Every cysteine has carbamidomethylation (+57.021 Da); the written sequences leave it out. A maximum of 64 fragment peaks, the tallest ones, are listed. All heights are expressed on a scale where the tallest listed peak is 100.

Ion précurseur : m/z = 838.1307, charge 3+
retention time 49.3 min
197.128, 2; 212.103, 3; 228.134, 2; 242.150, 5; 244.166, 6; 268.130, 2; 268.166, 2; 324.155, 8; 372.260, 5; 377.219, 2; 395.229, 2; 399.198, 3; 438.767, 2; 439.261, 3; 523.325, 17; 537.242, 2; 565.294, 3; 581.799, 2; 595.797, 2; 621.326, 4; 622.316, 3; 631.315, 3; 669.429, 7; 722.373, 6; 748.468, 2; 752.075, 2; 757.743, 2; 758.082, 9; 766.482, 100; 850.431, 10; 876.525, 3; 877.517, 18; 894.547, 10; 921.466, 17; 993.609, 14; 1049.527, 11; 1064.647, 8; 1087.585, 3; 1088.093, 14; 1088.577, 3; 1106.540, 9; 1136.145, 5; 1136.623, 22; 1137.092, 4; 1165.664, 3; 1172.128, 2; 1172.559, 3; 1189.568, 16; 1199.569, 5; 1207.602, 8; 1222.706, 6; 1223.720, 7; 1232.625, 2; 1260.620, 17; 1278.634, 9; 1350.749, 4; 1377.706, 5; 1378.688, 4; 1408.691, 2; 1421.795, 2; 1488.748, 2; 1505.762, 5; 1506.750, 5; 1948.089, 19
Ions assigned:
766.482: y7
1948.089: y19
877.517: y8-NH3
523.325: int. PPSIK
993.609: y9
894.547: y8
324.155: int. PPE
1064.647: y10
1223.720: y12 iso1
669.429: y6
1222.706: y12
244.166: y2
242.150: b3
372.260: y3
621.326: int. PPEPSL
565.294: b6
1087.585: y21++
439.261: y8-NH3++
876.525: y8-H2O
1421.795: y14
228.134: int. VQ
748.468: y7-H2O
438.767: y8-H2O++
395.229: int. PPSI
Leading candidate: VAAPPEPSLTQAQGTAVQPPSIKPK (prob. 0.99)
PTMs: none; Monoisotopic mass: 2511.3697 Da; Precursor error: +0.2 ppm; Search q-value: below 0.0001; Precursor neutral mass: 2511.370 Da; Order taken from the database: V1-A3, P5-E6, P7-Q11, A12-Q13, G14-T15, P20-I22, P24-K25

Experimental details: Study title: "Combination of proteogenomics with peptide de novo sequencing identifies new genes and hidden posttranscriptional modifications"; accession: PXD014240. Species sampled: Sordaria macrospora. The digestion used trypsin.